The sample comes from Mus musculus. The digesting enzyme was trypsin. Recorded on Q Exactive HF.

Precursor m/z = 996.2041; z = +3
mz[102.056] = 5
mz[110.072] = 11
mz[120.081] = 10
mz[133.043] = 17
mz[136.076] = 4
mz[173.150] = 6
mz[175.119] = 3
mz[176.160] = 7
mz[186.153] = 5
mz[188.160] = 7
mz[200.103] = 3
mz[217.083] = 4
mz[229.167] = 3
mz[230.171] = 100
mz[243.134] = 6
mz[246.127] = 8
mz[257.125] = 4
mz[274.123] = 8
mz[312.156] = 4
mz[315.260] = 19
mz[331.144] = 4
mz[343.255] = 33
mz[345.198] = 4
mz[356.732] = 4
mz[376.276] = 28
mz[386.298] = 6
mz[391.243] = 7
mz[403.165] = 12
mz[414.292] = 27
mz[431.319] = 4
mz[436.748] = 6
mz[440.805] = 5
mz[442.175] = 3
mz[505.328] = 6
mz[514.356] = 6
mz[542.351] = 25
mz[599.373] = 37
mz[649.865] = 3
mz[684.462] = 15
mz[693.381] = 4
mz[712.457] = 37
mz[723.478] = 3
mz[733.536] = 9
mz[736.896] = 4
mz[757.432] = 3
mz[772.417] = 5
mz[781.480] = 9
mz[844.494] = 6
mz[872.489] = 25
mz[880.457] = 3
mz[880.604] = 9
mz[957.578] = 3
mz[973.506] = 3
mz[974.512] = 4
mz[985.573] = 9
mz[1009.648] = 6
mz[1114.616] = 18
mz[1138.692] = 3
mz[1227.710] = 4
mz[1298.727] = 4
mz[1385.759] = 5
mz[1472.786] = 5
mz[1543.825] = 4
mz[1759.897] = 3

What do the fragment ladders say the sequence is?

The precursor m/z of 996.2041 at charge 3+ translates to a neutral mass of 2985.590 Da.

Stepping through the y ions from the C-terminus, beginning from water plus a proton (19.018):
y1 376.276: +357.258 = K(+229.16)
y2 733.536: +357.260 = K(+229.16)
y3 880.604: +147.068 = F
y4 1009.648: +129.044 = E
y5 1138.692: +129.044 = E
y6 1298.727: +160.035 = C(+57.02)
y7 1385.759: +87.032 = S
y8 1472.786: +87.027 = S
y9 1543.825: +71.039 = A
y11 1759.897: +216.072 = a gap (could be D + T, or E + S, in either order)
Delta (MH+ - last y): 1226.70 = a gap (residues unknown)

Beginning at a proton (1.007), read the b ions from the N-terminus:
b1 343.255: +342.248 = L/I with the terminal +229.16
b2 414.292: +71.037 = A
b3 542.351: +128.059 = Q
b4 599.373: +57.022 = G
b5 712.457: +113.084 = L/I
b6 872.489: +160.032 = C(+57.02)
b7 985.573: +113.084 = L/I
b8 1114.616: +129.043 = E
b9 1227.710: +113.094 = L/I

Combined: [+229.1629]-LAQGLC[+57.0215]LEL{216.072}ASSC[+57.0215]EEFK[+229.1629]K[+229.1629]. These steps give only the mass of each gap. Any L could be I.

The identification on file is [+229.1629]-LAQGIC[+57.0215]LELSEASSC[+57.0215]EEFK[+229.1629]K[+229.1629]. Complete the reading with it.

216.072 = SE (calculated 216.075)
The peptide's calculated mass is 2985.576 Da.

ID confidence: almost certain
Peak labels:
376.276	y1
733.536	y2
880.604	y3
440.805	y3(2+)
1009.648	y4
505.328	y4(2+)
1138.692	y5
1298.727	y6
649.865	y6(2+)
1385.759	y7
693.381	y7(2+)
1472.786	y8
736.896	y8(2+)
1543.825	y9
772.417	y9(2+)
1759.897	y11
880.457	y11(2+)
343.255	b1
414.292	b2
542.351	b3
599.373	b4
712.457	b5
872.489	b6
985.573	b7
1114.616	b8
1227.710	b9
315.260	a1
386.298	a2
514.356	a3
684.462	a5
844.494	a6
957.578	a7
200.103	int. AQ
217.083	int. SE
243.134	int. LE
246.127	int. IC[+57.0215]-CO
257.125	int. AQG
274.123	int. IC[+57.0215]
331.144	int. GIC[+57.0215]
403.165	int. C[+57.0215]LE
102.056	imm. E
120.081	imm. F
133.043	imm. C(cam)
230.171	whole tag